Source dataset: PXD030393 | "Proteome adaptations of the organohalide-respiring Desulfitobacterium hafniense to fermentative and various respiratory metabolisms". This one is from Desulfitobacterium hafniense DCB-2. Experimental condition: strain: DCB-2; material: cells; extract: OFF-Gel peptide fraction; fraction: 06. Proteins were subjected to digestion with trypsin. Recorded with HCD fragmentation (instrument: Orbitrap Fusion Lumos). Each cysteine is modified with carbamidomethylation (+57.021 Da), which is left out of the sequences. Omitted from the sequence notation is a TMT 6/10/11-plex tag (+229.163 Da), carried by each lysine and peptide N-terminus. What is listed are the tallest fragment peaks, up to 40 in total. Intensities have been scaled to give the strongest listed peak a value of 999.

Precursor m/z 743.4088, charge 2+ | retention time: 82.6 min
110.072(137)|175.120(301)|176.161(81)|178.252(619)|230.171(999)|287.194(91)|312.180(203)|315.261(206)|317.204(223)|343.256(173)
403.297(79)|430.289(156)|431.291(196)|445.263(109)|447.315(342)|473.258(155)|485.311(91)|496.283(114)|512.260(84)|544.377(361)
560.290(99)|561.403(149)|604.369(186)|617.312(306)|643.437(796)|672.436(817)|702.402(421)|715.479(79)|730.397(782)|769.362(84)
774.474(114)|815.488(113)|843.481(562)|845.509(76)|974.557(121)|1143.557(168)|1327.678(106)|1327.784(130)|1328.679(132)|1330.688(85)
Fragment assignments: y1 +R = 175.120 | y2 +H = 312.180 | y4 +AE = 512.260 | y7 +GAE = 769.362 | y10 +FNL = 1143.557 | b1 +L = 343.256 | b3 +FN = 604.369 | b5 +LG = 774.474 | b6 +A = 845.509 | b7 +E = 974.557 | a1 = 315.261 | Imm-H = 110.072 | tag ion = 230.171
Call: LFNLGAEAEHR, probability 99%
Chemical formula: C63[13C]4H105N18[15N]O19; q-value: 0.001; Organism: Desulfitobacterium hafniense